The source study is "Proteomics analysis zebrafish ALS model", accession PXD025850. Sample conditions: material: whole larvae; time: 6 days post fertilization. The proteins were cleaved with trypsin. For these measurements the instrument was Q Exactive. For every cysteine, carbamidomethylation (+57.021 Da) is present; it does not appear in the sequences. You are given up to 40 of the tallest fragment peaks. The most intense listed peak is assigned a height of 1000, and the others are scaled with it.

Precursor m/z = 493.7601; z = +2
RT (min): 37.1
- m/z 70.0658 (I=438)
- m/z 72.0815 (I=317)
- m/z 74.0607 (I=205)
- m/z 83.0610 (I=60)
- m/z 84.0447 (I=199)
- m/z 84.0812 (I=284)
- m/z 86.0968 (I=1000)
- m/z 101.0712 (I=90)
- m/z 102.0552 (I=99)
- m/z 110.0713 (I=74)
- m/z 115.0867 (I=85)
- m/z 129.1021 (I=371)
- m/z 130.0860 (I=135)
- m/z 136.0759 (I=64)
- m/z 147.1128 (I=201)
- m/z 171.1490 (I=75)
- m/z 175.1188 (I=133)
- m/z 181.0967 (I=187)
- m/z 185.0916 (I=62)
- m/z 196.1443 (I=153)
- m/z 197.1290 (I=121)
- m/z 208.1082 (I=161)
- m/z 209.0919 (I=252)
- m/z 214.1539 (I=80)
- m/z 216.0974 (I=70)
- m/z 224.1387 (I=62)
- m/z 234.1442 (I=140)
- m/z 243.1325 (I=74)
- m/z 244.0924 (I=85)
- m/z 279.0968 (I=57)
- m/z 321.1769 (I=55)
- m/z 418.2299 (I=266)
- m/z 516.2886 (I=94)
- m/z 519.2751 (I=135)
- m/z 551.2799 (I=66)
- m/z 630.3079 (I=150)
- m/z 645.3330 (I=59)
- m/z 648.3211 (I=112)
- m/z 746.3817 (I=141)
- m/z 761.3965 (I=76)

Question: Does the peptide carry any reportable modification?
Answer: No, none.

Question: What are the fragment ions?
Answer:
y1 147.1128
y2 234.1442
y3 321.1769
y4 418.2299
y5 519.2751
y6 648.3211
y7 761.3965
y1-H2O 129.1021
y1-NH3 130.0860
y6-H2O 630.3079
b2-H2O 208.1082
b2-NH3 209.0919
b5-H2O 551.2799
a1 101.0712
internal-PS 185.0916
internal-IE 243.1325
immonium P 70.0658
immonium T 74.0607
immonium E-H2O 84.0447
immonium K-NH3 84.0812
immonium L/I 86.0968
immonium E 102.0552

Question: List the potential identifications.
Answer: QPIETPSSK
Confidence: 99%

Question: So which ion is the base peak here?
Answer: The signal at m/z 86.0968 is annotated immonium L/I: the immonium ion of leucine or isoleucine.